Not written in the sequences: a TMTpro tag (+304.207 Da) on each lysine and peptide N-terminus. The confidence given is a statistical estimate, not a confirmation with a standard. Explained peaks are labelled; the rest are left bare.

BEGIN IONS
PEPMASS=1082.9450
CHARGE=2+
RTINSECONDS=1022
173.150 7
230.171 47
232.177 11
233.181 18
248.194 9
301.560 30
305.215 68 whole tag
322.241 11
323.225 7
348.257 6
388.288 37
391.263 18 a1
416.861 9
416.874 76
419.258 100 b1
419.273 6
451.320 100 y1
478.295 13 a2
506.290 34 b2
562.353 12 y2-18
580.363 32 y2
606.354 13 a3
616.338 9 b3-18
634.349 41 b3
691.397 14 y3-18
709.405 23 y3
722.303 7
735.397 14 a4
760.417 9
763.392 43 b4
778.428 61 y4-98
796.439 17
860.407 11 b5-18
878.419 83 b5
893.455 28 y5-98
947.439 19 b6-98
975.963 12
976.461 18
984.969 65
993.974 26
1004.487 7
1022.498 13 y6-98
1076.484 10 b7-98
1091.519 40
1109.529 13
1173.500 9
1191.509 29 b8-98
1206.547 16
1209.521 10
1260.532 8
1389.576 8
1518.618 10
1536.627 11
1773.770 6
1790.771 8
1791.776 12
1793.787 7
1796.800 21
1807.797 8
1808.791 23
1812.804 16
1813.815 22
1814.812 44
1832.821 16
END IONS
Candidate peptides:
1. NSQEDS(ph)EDS(ph)EEK (high, 99%)
Mods: phosphorylation on S6 and phosphorylation on S9; Calculated monoisotopic mass: 2163.8743 Da; Precursor error: +0.5 ppm; Share of listed intensity explained: 51%; Backbone bonds with an ion: 8 of 11; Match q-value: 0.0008; Protein's organism: Mus musculus

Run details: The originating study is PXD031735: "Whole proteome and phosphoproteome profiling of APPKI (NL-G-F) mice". Source species: Mus musculus. The sample: material: brain. Proteolysis was carried out with trypsin. Spectra were recorded on Q Exactive HF using HCD fragmentation.